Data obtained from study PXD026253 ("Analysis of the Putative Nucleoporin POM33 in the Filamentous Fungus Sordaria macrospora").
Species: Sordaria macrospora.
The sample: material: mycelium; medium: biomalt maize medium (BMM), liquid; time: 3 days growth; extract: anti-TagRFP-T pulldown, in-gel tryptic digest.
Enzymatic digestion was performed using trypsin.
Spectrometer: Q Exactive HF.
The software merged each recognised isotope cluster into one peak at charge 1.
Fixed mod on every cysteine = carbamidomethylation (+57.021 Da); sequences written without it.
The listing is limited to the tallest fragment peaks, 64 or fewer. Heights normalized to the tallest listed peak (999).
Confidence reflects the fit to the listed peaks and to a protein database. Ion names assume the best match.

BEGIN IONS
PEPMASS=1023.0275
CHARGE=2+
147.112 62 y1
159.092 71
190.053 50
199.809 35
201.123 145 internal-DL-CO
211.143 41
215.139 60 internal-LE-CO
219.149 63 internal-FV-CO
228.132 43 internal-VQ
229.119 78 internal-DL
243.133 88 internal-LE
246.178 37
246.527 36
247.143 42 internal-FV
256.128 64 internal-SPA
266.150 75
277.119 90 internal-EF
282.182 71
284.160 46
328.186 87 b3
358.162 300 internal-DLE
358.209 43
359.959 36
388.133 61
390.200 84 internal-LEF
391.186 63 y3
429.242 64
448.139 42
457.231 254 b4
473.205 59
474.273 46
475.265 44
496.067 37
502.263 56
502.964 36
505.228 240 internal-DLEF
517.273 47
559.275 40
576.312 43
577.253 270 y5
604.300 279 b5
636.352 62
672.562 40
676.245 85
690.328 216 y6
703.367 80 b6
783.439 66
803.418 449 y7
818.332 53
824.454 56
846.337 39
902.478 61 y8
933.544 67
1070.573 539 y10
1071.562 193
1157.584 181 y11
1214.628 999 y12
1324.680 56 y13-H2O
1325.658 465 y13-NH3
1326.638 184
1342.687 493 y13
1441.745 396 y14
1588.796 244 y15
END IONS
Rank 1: VDLEFVQGSPAVLLGEEDK
Chance of being right: 0.99
Modified residues: none; Formula: C91H145N21O32; Theoretical neutral mass: 2044.0365 Da; Bond coverage: 13 of 18; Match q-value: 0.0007; Taxon: Sordaria macrospora; Residues the ladder does not order: V1-L3, P10-A11, G15-E16, E17-D18